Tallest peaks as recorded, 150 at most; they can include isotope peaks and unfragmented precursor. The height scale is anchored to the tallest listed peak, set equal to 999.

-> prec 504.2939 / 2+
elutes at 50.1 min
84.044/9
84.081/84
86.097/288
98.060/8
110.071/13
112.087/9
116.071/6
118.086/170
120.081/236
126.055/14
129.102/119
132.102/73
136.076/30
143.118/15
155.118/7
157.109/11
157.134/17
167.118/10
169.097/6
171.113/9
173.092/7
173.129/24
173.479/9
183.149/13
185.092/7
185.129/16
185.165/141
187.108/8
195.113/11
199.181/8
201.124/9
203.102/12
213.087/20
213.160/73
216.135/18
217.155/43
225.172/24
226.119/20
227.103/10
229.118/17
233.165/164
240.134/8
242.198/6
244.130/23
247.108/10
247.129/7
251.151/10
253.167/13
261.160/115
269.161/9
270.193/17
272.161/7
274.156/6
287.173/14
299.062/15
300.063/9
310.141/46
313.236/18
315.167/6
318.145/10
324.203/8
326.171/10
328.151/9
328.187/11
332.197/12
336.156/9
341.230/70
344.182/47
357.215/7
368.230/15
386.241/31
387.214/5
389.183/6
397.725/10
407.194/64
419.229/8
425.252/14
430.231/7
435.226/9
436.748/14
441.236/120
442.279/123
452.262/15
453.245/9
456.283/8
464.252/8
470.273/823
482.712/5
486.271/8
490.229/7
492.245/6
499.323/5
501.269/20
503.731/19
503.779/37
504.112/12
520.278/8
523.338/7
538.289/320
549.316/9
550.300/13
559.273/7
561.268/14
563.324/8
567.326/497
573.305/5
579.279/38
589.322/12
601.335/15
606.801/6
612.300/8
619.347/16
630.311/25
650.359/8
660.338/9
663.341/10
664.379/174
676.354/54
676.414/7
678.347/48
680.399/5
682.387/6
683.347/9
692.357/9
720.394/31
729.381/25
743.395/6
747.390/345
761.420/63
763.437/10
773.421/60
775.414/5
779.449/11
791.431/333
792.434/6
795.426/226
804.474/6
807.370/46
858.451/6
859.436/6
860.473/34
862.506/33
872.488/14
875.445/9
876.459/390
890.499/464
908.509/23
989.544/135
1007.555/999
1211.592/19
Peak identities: 84.08: imm K-NH3, 86.10: imm L/I, 118.09: y1, 136.08: imm Y, 185.17: a2, 213.16: b2, 217.16: y2, 272.16: int TAV, 318.15: int YTA-H2O, 328.19: b3, 336.16: int YTA, 357.22: int IDK, 387.21: b7-H2O++, 407.19: int DKY, 435.23: int YTAV, 436.75: b8-H2O++, 456.28: b4, 464.25: int KYTA, 520.28: int IDKY, 601.34: b5-H2O, 619.35: b5, 680.40: y6, 720.39: b6, 763.44: a7, 773.42: b7-H2O, 791.43: b7, 792.43: b7 isotope, 795.43: y7, 862.51: a8, 872.49: b8-H2O, 890.50: b8, 908.51: y8
Possible identities:
1) VIDKYTAVV [99%]
Mods: none; Intensity explained: 27%; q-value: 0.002; Source protein: DNA/RNA-binding protein KIN17 (KIN, O60870); Protein positions: 308-316; Observed mass: 1006.573 Da
Probable co-eluting peptide: RLAEPPPDL, charge 2, m/z 504.28; its peaks: 132.10: y1, 247.13: y2, 270.19: b2, 341.23: b3, 344.18: y3, 441.24: y4, 470.27: b4, 538.29: y5, 567.33: b5, 664.38: b6, 876.46: b8

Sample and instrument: Source organism: Homo sapiens. Recorded for this sample: run type: fraction series; strain: SK-N-MC expressing HLA-A*02:01; material: cells; health: Ewing sarcoma; treatment: untreated; extract: HLA class I peptides (bb7.2 immunoprecipitation); fraction: 7. Prep note: protease digestion skipped. These spectra were measured on Orbitrap Fusion.